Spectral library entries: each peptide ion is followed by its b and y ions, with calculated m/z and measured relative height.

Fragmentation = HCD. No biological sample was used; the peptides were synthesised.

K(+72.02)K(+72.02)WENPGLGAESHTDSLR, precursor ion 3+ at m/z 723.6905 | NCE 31
175.119 40 y1
288.203 2 y2
364.688 7 y6(2+)
375.235 27 y3
401.239 69 b2
408.204 8 y7(2+)
415.706 5 b5(2+)
472.725 1 y8(2+)
490.262 13 y4
492.743 10 b7(2+)
508.244 11 y9(2+)
536.755 21 y10(2+)
549.285 1 b8(2+)
577.796 2 b9(2+)
587.319 31 b3
591.310 11 y5
593.297 20 y11(2+)
613.314 5 b10(2+)
621.807 14 y12(2+)
670.334 100 y13(2+)
716.361 20 b4
727.355 23 y14(2+)
728.369 28 y6
791.876 5 y15(2+)
815.401 42 y7
830.404 27 b5
884.916 23 y16(2+)
897.918 3 b15(2+)
941.434 2 b16(2+)
944.443 22 y8
984.479 15 b7
1015.480 15 y9
1072.502 48 y10
1097.563 4 b8
1154.584 1 b9
1185.586 10 y11
1242.607 11 y12
1339.660 17 y13
1453.703 6 y14
1582.746 1 y15

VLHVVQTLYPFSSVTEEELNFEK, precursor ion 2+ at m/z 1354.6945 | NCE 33
147.113 2 y1
350.219 100 b3
423.224 7 y3
449.287 52 b4
537.267 9 y4
548.355 26 b5
650.351 3 y5
676.414 13 b6
777.462 13 b7
779.393 8 y6
890.546 10 b8
908.436 5 y7
1053.609 11 b9
1138.526 8 y9
1237.595 4 y10
1324.627 4 y11
1411.659 4 y12
1655.780 16 y14
1818.843 5 y15

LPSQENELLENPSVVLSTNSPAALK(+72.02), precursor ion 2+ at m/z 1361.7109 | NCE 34
211.144 2 b2
298.176 1 b3
960.500 1 y9
1024.531 4 b9
1153.573 13 b10
1172.652 2 y11
1271.721 2 y12
1569.848 100 y15
1762.922 1 b16
1951.002 1 b18

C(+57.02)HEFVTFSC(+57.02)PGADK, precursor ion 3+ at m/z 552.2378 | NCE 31
147.113 68 y1
214.073 7 b3(2+)
244.129 29 y5(2+)
262.140 37 y2
298.097 42 b2
333.177 5 y3
387.666 11 b6(2+)
390.198 23 y4
427.139 28 b3
487.251 100 y5
504.716 4 b8(2+)
574.208 42 b4
647.282 28 y6
661.768 3 b11(2+)
673.276 29 b5
679.308 3 y12(2+)
734.314 47 y7
774.324 18 b6
881.382 25 y8
921.392 7 b7
982.430 8 y9
1008.424 5 b8

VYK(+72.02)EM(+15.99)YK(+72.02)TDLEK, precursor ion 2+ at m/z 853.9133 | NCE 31
147.113 95 y1
263.139 47 b2
276.155 43 y2
389.239 48 y3
463.255 94 b3
484.750 2 y7(2+)
504.266 25 y4
551.760 3 b7(2+)
558.268 8 y8(2+)
592.298 23 b4
605.314 59 y5
622.789 5 y9(2+)
716.339 1 b10(2+)
722.847 66 y10(2+)
739.333 11 b5
804.379 14 y11(2+)
805.430 54 y6
968.494 45 y7
1115.529 38 y8
1203.560 2 b8
1244.572 100 y9
1318.587 13 b9
1444.688 21 y10
1560.714 4 b11

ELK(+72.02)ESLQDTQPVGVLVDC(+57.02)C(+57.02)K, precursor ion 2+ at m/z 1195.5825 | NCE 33
147.113 28 y1
443.250 100 b3
572.293 20 b4
659.325 15 b5
1490.698 13 y13

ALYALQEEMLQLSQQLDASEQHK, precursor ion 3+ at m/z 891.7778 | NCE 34
147.113 26 y1
185.128 57 b2
284.172 18 y2
348.192 100 b3
412.230 14 y3
419.229 52 b4
532.313 8 b5
628.305 25 y5
635.805 12 y11(2+)
699.342 58 y6
814.369 68 y7
918.457 10 b8
927.453 55 y8
942.960 12 y16(2+)
1055.512 32 y9
1162.581 8 b10
1183.570 33 y10
1270.602 95 y11
1383.686 44 y12
1511.745 11 y13

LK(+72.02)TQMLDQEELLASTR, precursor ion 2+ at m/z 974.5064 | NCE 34
175.119 56 y1
276.167 12 y2
314.207 92 b2
363.199 38 y3
415.255 25 b3
434.236 57 y4
547.320 36 y5
660.404 42 y6
674.354 8 b5
789.446 36 y7
1030.524 18 b8
1046.548 83 y9
1161.575 100 y10
1274.659 78 y11
1405.699 57 y12
1533.758 22 y13
1634.805 80 y14